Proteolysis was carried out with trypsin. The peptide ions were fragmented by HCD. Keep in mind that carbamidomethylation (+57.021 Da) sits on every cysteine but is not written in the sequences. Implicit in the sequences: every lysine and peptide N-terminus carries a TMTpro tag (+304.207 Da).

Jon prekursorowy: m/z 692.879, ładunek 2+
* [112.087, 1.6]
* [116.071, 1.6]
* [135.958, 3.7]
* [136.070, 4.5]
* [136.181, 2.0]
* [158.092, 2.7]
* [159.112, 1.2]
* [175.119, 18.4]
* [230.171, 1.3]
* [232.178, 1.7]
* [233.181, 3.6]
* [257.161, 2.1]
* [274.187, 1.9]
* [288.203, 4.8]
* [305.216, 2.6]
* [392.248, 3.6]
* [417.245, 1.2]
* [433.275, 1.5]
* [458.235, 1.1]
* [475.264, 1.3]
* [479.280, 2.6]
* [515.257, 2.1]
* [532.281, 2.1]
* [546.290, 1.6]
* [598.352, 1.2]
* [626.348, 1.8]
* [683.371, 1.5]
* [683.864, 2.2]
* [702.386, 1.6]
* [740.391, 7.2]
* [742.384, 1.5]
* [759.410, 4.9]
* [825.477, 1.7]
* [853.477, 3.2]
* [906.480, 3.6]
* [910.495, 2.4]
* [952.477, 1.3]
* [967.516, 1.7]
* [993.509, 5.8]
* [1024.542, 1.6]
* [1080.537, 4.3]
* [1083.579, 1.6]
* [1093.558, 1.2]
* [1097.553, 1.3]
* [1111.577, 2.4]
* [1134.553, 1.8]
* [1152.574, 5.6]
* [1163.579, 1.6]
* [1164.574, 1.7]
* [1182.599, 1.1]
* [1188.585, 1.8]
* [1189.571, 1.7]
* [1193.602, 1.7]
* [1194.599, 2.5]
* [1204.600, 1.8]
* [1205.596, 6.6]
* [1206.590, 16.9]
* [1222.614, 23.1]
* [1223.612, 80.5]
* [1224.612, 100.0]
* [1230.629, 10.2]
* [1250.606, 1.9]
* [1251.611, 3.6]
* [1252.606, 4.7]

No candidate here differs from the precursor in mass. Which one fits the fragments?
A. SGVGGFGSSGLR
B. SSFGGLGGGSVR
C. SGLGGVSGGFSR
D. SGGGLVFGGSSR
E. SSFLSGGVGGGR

SSFGGLGGGSVR, listed as B. Matches (b and y ions) = 5 for A, 18 for B, 3 for C, 3 for D and 7 for E.

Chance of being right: 0.99
Interpreted peaks:
imm(R-NH3): 112.087
y1-NH3: 158.092
y1: 175.119
y2-NH3: 257.161
y2: 274.187
intact tag: 305.216
b1: 392.248
y5-NH3: 458.235
y5: 475.264
b2: 479.280
y6-NH3: 515.257
y6: 532.281
a3: 598.352
b3: 626.348
b4: 683.371
y8: 702.386
b5: 740.391
y9-NH3: 742.384
y9: 759.410
a6: 825.477
b6: 853.477
y10: 906.480
b7: 910.495
b8: 967.516
y11: 993.509
b9: 1024.542
a10: 1083.579
b10-H2O: 1093.558
b10: 1111.577